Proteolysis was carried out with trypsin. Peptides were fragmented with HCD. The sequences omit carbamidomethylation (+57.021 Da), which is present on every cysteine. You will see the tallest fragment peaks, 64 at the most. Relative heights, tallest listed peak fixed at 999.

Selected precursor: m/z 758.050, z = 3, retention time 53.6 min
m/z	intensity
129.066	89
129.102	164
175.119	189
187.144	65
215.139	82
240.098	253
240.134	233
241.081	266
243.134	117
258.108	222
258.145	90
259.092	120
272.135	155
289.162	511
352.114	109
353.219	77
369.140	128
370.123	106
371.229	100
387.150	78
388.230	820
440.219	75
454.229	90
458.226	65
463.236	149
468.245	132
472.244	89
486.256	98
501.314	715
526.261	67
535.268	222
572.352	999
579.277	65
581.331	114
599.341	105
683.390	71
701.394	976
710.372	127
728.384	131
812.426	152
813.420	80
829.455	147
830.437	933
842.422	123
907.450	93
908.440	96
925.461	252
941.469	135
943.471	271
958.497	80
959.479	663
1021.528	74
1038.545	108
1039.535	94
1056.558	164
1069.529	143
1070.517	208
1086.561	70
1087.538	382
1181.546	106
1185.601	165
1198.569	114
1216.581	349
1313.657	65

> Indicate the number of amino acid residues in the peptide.
19 residues.

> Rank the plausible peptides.
EKIDLENTLEQEQ[+0.9840]EALVNR
Confidence: 0.99

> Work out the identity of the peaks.
- 175.119: y1
- 187.144: internal TL-CO
- 215.139: internal TL
- 240.098: internal EQ-H2O
- 240.134: b2-H2O
- 241.081: internal EQ[+0.9840]-H2O
- 243.134: internal LE
- 258.108: internal EQ
- 258.145: b2
- 259.092: internal EQ[+0.9840]
- 272.135: y2-NH3
- 289.162: y2
- 353.219: b3-H2O
- 369.140: internal EQE-H2O
- 371.229: b3
- 387.150: internal EQE
- 388.230: y3
- 458.226: internal LENT
- 463.236: b8-H2O++
- 468.245: b4-H2O
- 472.244: b8++
- 486.256: b4
- 501.314: y4
- 535.268: y9-H2O++
- 572.352: y5
- 581.331: b5-H2O
- 599.341: b5
- 683.390: y6-H2O
- 701.394: y6
- 710.372: b6-H2O
- 728.384: b6
- 812.426: y7-H2O
- 830.437: y7
- 842.422: b7
- 925.461: b8-H2O
- 941.469: y8-H2O
- 943.471: b8
- 959.479: y8
- 1038.545: b9-H2O
- 1039.535: b9-NH3
- 1056.558: b9
- 1069.529: y9-H2O
- 1070.517: y9-NH3
- 1087.538: y9
- 1185.601: b10
- 1198.569: y10-H2O
- 1216.581: y10
- 1313.657: b11

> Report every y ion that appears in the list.
y1, y2, y3, y4, y5, y6, y7, y8, y9 and y10.